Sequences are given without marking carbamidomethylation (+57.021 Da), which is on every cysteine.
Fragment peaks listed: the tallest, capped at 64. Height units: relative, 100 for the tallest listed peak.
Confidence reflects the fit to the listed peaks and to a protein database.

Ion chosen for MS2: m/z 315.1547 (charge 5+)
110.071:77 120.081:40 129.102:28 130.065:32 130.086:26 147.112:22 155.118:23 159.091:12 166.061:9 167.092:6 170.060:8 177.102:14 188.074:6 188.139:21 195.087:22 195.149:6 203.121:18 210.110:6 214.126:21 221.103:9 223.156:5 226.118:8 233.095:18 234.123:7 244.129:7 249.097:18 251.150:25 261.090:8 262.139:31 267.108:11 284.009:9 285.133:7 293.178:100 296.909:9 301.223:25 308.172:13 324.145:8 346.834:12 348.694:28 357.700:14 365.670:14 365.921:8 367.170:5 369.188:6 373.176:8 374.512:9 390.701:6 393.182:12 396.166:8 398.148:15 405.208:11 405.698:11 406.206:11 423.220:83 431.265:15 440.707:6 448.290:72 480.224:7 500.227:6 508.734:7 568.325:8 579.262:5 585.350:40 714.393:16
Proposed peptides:
1) LHGFTGHKDWMDK 0.99
Chemical formula: C71H102N20O19S | Calculated mass: 1570.7351 Da | Mass error: +1.3 ppm | Bond coverage: 9 of 12 | Protein match: Spermatogenesis-associated protein 20 (SPATA20, Q8TB22) | Species: Homo sapiens | Observed mass: 1570.737 Da | Order taken from the database: L1-H2, H7-D9
Explained peaks: 110.07 imm(H) | 120.08 imm(F) | 262.14 y2 | 129.10 y1-H2O | 130.09 y1-NH3 | 251.15 b2 | 147.11 y1 | 308.17 b3 | 159.09 imm(W) | 393.18 y3 | 373.18 y9+++ | 508.73 y8++ | 480.22 y7++ | 244.13 y2-H2O | 500.23 y8-NH3++ | 579.26 y4 | 223.16 a2

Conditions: Species sampled: Homo sapiens. Digestion of the proteins employed trypsin. Frag. method: HCD.